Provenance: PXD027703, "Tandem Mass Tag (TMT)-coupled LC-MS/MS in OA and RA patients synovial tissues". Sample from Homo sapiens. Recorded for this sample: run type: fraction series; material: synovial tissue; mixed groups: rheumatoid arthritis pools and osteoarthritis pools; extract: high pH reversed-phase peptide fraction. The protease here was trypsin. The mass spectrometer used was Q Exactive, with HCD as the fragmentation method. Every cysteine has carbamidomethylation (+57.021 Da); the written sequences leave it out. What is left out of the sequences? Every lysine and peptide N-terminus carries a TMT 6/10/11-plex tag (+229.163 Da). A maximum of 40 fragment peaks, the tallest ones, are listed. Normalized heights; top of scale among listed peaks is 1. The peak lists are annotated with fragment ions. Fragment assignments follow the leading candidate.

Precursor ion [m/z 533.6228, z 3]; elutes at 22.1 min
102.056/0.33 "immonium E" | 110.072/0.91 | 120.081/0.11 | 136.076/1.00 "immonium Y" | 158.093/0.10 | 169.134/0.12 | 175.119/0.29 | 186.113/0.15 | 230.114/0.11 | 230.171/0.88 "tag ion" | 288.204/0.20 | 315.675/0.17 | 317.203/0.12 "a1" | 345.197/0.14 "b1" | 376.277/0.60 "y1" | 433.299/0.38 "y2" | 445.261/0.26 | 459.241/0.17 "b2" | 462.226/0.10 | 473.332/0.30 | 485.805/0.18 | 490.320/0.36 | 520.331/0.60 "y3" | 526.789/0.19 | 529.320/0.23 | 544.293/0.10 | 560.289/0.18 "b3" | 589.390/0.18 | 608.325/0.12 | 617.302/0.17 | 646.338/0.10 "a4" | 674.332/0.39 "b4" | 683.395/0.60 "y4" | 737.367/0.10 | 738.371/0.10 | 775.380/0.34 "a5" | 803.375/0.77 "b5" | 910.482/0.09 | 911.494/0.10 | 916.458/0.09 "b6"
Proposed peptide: DNTNEIYSGK (99%)
PTMs: only the fixed ones; Mass error: +7.0 ppm; Intensity explained: 58%; Bonds covered: 9 of 9; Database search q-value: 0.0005; Protein: Integrin beta-1 (ITGB1, P05556); Protein positions: 542-551; Measured neutral mass: 1597.847 Da; Order not fixed by the main ion series: none